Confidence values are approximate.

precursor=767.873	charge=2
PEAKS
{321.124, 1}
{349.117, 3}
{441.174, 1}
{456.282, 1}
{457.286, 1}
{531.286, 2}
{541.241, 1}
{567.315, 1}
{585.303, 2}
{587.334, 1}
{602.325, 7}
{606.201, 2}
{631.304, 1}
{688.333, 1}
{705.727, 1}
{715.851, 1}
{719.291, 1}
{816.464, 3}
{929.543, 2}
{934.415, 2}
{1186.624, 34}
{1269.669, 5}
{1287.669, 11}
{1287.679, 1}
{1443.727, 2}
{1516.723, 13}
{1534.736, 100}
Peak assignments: y4 531.286, y5 602.325, y6 816.464, y7 929.543, y9 1186.624, y10 1287.669, b3 349.117, b5 606.201, b6 719.291, y5-NH3 585.303, y10-H2O 1269.669, a3 321.124, parent 1534.736
Proposed sequence: SC[+57.0215]TPC[+57.0215]LK[+86.0368]ANIER (0.90)
Chemical formula: C62H107N19O22S2
Calculated monoisotopic mass: 1533.7279 Da
Species: Mus musculus
Residues the ladder does not order: S1-C2, P4-C5, N9-R12

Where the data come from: organism=Mus musculus. Recorded for this sample: material: kidney. Peptides were generated by digestion with trypsin. The data come from timsTOF Pro. These are deconvoluted peaks, so an ion of higher charge, the precursor included, can appear at its 1+ m/z.